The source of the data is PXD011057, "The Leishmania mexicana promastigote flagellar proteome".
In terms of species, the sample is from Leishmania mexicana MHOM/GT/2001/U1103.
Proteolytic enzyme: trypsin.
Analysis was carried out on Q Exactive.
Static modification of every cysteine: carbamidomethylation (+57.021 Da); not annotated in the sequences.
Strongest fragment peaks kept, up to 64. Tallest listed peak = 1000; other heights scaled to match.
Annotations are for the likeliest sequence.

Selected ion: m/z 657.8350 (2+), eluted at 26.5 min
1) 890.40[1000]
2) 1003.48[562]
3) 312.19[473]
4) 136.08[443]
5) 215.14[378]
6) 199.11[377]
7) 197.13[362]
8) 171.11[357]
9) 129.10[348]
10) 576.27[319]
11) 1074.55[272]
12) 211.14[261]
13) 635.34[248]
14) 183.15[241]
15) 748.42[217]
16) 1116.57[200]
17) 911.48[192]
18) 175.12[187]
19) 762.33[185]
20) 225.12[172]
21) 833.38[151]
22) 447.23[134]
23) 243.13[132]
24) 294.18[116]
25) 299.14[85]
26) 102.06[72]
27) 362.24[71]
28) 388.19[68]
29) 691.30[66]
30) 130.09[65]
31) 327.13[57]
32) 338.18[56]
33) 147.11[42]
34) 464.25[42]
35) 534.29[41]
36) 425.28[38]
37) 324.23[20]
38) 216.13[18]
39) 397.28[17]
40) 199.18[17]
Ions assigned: 175.12 is y1+ | 447.23 is y4+ | 576.27 is y5+ | 691.30 is y6+ | 762.33 is y7+ | 833.38 is y8+ | 890.40 is y9+ | 1003.48 is y10+ | 1116.57 is y11+ | 199.11 is b2+ | 312.19 is b3+ | 425.28 is b4+ | 294.18 is b3-H2O+ | 171.11 is a2+ | 397.28 is a4+ | 183.15 is int PL-CO | 211.14 is int PL | 324.23 is int PLL | 102.06 is immonium E
Call: TPLLGAADEGSQR
Confidence: 99%
Other contenders: nothing close
Modified residues: none
Molecular formula: C54H91N17O21
Mass error: -1.6 ppm
Intensity explained: 59%
Cleavages seen: 9 of 12
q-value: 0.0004
Taxon: Leishmania mexicana
Precursor neutral mass: 1313.655 Da